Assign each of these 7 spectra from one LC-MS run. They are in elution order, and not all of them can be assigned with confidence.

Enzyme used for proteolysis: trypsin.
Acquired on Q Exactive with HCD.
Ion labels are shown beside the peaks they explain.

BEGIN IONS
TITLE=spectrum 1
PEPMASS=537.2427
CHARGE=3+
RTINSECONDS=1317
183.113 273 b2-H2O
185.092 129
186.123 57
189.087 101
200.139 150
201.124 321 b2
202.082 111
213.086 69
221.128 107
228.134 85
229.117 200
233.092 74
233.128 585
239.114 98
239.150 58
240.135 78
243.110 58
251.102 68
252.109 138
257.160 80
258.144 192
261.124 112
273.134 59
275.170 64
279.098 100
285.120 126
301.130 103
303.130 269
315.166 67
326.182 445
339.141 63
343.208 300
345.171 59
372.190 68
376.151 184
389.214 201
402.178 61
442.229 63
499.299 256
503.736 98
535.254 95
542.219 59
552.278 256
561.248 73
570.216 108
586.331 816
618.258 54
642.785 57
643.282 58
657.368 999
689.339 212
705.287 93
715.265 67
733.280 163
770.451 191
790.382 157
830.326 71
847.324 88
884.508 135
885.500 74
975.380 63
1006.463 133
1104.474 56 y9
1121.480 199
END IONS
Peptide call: SLTSDDSAVYYC[+57.0215]AR via the M+2 peak
Confidence: uncertain, 45%
Precursor neutral mass: 1608.706 Da (M+2 peak)

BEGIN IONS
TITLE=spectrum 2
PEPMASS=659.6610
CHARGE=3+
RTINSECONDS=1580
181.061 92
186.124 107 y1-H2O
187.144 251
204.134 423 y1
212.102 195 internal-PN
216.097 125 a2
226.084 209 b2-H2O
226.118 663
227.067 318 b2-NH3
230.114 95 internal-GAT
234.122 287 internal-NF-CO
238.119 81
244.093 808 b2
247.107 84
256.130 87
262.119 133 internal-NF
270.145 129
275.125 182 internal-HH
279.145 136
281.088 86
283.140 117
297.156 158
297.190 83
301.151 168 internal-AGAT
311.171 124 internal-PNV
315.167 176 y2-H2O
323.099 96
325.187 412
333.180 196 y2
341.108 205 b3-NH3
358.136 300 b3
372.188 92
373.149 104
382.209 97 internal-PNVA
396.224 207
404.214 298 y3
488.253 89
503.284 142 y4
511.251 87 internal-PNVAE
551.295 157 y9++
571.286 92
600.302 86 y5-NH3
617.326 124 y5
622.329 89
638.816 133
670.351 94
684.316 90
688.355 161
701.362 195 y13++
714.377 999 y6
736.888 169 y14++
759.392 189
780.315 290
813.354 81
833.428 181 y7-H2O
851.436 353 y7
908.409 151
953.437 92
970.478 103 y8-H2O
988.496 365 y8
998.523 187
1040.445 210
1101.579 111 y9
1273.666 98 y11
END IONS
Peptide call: DQNFAGATAIHHPNVAEK[+57.0215]
Confidence: uncertain, 50%
Not ruled out: DQNFAGATAIHHPNVAE[+57.0215]K [outside chance, 25%]
The doubt is over which residue is modified.
Precursor neutral mass: 1975.961 Da

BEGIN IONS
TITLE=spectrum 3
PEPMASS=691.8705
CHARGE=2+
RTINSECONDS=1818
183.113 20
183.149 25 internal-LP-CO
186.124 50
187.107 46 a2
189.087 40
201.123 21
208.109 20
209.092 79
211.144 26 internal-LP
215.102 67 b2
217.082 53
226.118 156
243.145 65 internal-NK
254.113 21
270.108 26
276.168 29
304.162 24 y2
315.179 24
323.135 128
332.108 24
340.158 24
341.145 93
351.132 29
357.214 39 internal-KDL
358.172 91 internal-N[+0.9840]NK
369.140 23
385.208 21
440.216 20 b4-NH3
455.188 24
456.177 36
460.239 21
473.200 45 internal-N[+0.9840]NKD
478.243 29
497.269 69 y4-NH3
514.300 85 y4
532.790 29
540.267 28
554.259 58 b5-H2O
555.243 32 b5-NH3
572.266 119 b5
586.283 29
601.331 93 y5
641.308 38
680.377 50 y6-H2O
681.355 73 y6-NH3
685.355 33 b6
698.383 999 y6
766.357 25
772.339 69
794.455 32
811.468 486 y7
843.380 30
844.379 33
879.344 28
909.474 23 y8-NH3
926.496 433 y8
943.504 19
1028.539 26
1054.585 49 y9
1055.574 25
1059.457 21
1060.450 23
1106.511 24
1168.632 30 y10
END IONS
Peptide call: VN[+0.9840]NKDLPSPIER
Confidence: secure, 98%
Monoisotopic mass: 1381.7201 Da; Precursor neutral mass: 1381.726 Da; Residues whose order the peaks leave open: V1-N2, P9-I10, E11-R12

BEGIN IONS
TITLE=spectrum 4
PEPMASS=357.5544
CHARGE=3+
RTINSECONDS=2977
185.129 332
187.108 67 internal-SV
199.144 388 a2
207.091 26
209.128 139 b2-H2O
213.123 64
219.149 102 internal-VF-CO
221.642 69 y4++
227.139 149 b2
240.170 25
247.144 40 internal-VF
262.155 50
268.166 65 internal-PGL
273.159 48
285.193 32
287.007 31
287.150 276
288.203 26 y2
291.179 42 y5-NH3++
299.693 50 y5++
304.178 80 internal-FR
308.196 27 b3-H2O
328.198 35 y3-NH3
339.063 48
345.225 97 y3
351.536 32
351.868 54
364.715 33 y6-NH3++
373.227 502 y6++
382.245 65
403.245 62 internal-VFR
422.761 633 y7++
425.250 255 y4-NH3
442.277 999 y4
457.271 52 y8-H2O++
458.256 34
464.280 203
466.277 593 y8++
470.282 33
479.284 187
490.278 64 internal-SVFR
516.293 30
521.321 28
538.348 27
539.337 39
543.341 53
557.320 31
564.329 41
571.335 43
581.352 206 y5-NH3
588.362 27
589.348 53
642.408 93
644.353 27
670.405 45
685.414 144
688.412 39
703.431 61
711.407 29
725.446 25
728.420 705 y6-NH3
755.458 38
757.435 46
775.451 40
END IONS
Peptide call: [+26.0157]-ISVFRPGLR
Confidence: probable, 90%
Monoisotopic mass: 1069.6396 Da; Source protein: Single-stranded DNA-binding protein, mitochondrial (SSBP1, Q04837); Residues: 87-95; Precursor neutral mass: 1069.641 Da; Residues whose order the peaks leave open: L8-R9

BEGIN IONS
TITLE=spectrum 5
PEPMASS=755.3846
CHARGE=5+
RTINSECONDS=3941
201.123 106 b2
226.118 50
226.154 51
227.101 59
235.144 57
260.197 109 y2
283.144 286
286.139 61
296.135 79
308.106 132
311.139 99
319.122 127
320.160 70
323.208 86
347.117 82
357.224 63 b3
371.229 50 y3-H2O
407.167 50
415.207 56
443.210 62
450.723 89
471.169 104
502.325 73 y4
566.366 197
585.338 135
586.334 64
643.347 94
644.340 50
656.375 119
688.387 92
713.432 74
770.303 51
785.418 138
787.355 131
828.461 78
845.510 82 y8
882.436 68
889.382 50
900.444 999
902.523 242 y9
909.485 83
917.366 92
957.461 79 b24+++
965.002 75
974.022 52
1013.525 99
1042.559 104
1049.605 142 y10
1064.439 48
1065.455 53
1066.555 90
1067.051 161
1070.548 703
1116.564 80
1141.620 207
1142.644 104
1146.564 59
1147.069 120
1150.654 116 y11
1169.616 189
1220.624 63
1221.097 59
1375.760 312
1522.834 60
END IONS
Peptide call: ISRMEAEDLGIYFC[+57.0215]SQTTHVPWTFGGGTKLEIK via the M+1 peak
Confidence: probable, 90%
Monoisotopic mass: 3770.8437 Da; Precursor neutral mass: 3771.887 Da (M+1 peak); Residues whose order the peaks leave open: I1-S2, M4-W22, G26-K29, L30-E31, I32-K33

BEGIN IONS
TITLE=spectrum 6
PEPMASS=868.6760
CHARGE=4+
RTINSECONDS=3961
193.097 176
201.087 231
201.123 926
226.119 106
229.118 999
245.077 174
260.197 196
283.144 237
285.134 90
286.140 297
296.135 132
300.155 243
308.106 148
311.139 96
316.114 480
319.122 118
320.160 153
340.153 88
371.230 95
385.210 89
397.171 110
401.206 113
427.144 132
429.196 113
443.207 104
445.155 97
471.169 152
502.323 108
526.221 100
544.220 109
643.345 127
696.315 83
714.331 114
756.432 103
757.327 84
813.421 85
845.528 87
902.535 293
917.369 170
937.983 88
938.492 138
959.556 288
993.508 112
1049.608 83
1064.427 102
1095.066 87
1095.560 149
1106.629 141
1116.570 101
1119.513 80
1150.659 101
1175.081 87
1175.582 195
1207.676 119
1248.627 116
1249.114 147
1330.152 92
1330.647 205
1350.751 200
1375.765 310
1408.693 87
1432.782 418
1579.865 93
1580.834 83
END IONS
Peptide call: unassigned
Precursor neutral mass: 3470.675 Da

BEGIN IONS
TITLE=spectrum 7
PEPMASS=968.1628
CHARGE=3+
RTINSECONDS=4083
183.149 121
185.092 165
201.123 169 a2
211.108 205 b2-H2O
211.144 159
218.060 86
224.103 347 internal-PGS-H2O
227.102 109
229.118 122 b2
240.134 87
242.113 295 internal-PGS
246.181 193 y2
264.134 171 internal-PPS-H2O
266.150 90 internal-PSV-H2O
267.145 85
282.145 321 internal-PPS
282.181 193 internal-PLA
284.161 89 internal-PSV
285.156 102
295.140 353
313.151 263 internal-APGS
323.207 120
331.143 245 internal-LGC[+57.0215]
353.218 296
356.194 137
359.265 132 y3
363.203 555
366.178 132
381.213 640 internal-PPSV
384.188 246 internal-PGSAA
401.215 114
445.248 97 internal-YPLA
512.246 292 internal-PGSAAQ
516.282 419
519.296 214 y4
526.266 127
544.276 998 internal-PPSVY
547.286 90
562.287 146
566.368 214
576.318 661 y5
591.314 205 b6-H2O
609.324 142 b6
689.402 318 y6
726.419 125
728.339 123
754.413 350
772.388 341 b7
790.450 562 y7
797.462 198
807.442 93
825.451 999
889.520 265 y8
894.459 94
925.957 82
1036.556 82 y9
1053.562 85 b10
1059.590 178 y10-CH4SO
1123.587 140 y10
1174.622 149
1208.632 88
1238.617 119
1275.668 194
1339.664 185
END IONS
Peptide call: [+26.0157]-TTPPSVYPLAPGSAAQTNSM[+15.9949]VTLGC[+57.0215]LVK
Confidence: outside chance, 35%
Precursor neutral mass: 2901.467 Da